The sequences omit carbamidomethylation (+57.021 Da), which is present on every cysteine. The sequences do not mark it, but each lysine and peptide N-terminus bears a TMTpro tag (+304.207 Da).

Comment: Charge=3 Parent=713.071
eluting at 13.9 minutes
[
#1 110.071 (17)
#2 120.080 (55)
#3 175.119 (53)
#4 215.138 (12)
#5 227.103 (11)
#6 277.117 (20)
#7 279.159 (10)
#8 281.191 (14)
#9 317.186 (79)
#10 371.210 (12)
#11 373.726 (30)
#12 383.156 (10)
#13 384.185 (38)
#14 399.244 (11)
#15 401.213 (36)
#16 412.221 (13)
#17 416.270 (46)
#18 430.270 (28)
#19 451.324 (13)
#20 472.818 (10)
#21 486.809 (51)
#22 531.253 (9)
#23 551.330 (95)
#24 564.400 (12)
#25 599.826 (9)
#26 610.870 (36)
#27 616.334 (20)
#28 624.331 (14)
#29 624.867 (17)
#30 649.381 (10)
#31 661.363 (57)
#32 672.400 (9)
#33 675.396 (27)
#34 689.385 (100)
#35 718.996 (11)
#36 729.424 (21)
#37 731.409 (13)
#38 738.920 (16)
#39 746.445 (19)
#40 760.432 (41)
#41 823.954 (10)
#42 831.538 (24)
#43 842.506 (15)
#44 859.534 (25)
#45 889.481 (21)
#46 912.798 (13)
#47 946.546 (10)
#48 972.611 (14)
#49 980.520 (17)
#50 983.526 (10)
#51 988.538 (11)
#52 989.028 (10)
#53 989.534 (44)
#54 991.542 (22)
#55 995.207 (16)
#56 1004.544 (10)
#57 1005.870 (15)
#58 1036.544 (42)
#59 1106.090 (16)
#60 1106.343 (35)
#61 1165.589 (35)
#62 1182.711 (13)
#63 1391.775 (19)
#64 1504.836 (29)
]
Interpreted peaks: {"120.080": "imm F", "175.119": "y1", "227.103": "int PE", "277.117": "int EF", "317.186": "b3(2+)", "373.726": "b4(2+)", "384.185": "y3-17", "401.213": "y3", "430.270": "b5(2+)", "486.809": "b6(2+)", "531.253": "y4-17", "551.330": "b7(2+)", "616.334": "b3-17", "624.867": "b8(2+)", "661.363": "y5", "689.385": "b9(2+)", "729.424": "b4-17", "738.920": "b10(2+)", "746.445": "b4", "760.432": "y6", "831.538": "a5", "842.506": "b5-17", "859.534": "b5", "889.481": "y7", "972.611": "b6", "1036.544": "y8", "1165.589": "y9", "1504.836": "y12"}
Plausible peptides:
* RGDLIIEFEVIFPER: 0.99
Modifications: only the fixed ones
Calculated mass: 2136.1904 Da
Share of listed intensity explained: 63%
Cleavages seen: 10 of 14
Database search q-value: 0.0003
Organism: Homo sapiens

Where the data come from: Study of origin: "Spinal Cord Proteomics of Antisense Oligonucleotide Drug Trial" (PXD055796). The sample was prepared from Homo sapiens. Experimental condition: run type: fraction series; material: spinal cord tissue; extract: high-pH reversed-phase peptide fraction; fraction: 87. The protease here was trypsin. Setup: Orbitrap Astral, HCD.